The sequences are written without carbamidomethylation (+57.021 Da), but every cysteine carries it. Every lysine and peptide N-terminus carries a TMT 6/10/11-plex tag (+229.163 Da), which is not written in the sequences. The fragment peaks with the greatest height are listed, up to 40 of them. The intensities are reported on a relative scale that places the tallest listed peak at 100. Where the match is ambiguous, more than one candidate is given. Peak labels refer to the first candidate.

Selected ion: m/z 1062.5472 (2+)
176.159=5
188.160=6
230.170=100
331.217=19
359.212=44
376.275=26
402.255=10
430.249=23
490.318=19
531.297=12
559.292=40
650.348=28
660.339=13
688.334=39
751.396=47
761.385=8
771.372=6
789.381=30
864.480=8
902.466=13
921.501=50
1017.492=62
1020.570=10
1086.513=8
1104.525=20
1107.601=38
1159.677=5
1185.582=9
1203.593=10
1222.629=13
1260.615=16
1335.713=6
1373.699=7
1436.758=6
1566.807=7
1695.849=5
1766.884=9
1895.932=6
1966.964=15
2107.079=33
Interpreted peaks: 376.28: y1, 490.32: y2, 650.35: y3, 751.40: y4, 864.48: y5, 921.50: y6, 1020.57: y7, 1107.60: y8, 1222.63: y9, 1335.71: y10, 1436.76: y11, 359.21: b1, 430.25: b2, 559.29: b3, 688.33: b4, 789.38: b5, 902.47: b6, 1017.49: b7, 1104.53: b8, 1203.59: b9, 1260.62: b10, 1373.70: b11, 771.37: b5-H2O, 1086.51: b8-H2O, 1185.58: b9-H2O, 331.22: a1, 402.26: a2, 531.30: a3, 660.34: a4, 761.39: a5, 230.17: tag ion
Possible identities:
#1 EAEETLDSVGITCNK	very strong, 99%
Modified residues: only the fixed ones
Calculated mass: 2123.0822 Da
Mass error: -1.1 ppm
Cleavages seen: 14 of 14
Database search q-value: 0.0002
Protein match: Serine hydroxymethyltransferase (glyA, P66803)
Measured neutral mass: 2123.080 Da
Stretches of unproven order: none

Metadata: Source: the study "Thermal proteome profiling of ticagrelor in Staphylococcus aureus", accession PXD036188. The analysed material came from Staphylococcus aureus. Proteolysis was carried out with trypsin. Source instrument: Q Exactive.